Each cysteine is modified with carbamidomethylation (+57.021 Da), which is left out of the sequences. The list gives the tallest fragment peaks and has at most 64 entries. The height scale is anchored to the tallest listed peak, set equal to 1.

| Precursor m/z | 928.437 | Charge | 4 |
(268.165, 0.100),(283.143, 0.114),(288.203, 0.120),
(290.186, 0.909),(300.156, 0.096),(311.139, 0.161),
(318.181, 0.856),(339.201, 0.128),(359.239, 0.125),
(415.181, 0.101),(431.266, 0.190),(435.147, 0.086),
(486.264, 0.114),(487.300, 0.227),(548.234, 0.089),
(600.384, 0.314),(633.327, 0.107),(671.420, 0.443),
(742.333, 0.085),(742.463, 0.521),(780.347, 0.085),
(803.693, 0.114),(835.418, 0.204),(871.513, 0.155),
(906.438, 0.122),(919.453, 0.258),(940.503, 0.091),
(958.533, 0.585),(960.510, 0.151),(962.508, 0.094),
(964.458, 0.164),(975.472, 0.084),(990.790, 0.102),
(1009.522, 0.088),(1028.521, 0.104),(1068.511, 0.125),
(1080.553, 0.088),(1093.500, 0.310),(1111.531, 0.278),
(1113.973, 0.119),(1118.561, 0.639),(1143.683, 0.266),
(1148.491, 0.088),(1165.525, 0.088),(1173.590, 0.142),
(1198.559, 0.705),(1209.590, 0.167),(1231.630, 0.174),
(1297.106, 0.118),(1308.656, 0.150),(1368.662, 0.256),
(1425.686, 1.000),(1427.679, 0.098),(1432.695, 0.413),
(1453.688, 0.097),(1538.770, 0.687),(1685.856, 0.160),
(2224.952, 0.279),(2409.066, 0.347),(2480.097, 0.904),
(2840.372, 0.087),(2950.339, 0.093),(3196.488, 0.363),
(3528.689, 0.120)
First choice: LADDVDLEQVANETHGHVGADLAALCSEAALQAIR with a calcium ion in place of two protons (+37.947 Da); the site is not settled (confidence 40%)
Neutral mass: 3709.719 Da
Marked peaks: y2 288.203, y3 359.239, y4 487.300, y5 600.384, y6 671.420, y7 742.463, y8 871.513, y9 958.533, y10 1118.561, y11 1231.630, y21^2 1080.553, y27 2840.372, b3 300.156, b4 415.181, b21 2224.952, b21^3 742.333, b23 2409.066, b23^3 803.693, b24 2480.097, b25^2 1297.106

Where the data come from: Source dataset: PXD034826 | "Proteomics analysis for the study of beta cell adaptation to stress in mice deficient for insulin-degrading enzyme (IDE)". The sample was obtained from Mus musculus. Islets (~100 per mouse) lysed in RIPA, ethanol-precipitated, reduced/alkylated (TCEP/CAA), trypsin digested; nanoLC on 50 cm C18 column, 180 min gradient, Q Exactive Plus, top-10 data-dependent HCD, triplicate injections. Conditions of this sample: strain: NOD; material: pancreatic islets. Digestion enzyme: trypsin. Fragment peaks have been charge-reduced to 1+ wherever their charge could be determined.